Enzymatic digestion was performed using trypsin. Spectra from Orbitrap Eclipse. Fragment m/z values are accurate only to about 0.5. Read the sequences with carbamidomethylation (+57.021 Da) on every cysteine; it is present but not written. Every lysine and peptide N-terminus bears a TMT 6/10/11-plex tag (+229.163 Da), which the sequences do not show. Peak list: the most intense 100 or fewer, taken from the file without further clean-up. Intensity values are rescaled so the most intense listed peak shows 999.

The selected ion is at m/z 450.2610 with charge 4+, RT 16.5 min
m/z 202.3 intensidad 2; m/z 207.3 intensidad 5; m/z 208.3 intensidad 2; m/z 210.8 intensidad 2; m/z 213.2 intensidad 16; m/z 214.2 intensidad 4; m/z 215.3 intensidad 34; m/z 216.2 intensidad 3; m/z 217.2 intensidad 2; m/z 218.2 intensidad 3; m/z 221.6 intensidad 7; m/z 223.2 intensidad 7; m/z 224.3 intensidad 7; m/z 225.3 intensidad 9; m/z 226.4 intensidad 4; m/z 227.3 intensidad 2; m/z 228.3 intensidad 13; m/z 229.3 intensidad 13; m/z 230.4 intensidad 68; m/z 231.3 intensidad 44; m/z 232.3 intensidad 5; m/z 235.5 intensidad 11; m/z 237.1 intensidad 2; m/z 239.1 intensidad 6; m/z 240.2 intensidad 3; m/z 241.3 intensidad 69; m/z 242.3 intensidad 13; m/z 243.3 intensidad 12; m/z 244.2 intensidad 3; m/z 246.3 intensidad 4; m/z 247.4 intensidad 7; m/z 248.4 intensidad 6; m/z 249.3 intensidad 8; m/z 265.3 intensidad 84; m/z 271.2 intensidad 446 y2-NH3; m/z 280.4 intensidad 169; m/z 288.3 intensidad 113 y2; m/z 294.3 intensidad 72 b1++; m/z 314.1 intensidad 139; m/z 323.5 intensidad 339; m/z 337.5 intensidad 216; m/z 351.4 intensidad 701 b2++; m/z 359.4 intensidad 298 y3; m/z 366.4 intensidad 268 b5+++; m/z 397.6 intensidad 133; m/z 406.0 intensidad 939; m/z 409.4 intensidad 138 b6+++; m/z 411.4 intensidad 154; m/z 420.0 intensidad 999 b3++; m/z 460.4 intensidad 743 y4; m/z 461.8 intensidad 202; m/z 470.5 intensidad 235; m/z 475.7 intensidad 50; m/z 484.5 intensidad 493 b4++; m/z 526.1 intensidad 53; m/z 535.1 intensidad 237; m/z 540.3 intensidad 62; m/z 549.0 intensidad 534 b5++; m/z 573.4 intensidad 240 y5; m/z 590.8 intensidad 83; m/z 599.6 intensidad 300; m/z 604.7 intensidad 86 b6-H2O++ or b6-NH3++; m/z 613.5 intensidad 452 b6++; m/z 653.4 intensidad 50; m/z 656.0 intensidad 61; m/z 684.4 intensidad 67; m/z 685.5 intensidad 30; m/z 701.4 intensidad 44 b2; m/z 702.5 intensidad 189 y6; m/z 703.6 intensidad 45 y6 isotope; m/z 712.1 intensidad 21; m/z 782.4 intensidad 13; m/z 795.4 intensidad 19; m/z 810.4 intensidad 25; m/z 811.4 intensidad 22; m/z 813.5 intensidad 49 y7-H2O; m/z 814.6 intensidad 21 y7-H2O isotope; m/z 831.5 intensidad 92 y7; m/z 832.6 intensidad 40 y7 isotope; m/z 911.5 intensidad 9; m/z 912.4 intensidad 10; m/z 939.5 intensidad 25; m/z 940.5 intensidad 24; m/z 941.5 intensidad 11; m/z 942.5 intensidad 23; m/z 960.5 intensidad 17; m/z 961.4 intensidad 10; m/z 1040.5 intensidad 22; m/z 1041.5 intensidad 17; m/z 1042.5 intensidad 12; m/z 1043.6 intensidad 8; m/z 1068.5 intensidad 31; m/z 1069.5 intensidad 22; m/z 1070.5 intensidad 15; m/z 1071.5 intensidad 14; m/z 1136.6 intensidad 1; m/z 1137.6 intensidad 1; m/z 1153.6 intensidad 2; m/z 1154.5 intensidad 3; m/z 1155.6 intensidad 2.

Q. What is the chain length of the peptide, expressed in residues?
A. 11 residues in total.

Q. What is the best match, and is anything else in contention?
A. KNHEEEITALR (99%)

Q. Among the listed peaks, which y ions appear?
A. y2, y3, y4, y5, y6 and y7.